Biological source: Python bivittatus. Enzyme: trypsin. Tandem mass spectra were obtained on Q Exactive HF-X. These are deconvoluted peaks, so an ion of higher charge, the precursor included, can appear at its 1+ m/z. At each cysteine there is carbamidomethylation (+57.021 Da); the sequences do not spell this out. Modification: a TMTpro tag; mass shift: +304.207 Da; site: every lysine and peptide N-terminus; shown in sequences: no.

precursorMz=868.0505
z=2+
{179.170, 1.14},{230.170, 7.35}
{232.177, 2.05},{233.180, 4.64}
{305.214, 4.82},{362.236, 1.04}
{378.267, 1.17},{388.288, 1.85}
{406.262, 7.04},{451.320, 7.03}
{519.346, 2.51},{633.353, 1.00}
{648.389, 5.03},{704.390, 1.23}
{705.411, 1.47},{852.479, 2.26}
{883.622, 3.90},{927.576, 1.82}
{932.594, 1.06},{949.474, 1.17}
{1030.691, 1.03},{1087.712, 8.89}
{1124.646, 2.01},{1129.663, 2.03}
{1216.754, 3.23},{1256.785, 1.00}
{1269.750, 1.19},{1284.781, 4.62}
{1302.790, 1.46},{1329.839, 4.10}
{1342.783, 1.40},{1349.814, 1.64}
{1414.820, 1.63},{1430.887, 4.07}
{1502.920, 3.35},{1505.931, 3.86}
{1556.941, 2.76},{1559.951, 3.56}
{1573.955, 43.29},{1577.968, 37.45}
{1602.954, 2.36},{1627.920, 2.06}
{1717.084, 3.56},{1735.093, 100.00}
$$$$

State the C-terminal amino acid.
That is lysine (K).

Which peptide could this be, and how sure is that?
TLEGFKK (high, 99%)

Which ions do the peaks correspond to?
305.214 (cleaved tag); 378.267 (a_1); 406.262 (b_1); 451.320 (y_1); 519.346 (b_2); 648.389 (b_3); 705.411 (b_4); 852.479 (b_5); 883.622 (y_2); 1030.691 (y_3); 1087.712 (y_4); 1216.754 (y_5); 1256.785 (a_6); 1284.781 (b_6); 1329.839 (y_6); 1735.093 (precursor)

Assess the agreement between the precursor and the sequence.
Theoretical m/z 868.0503; mass error +0.2 ppm.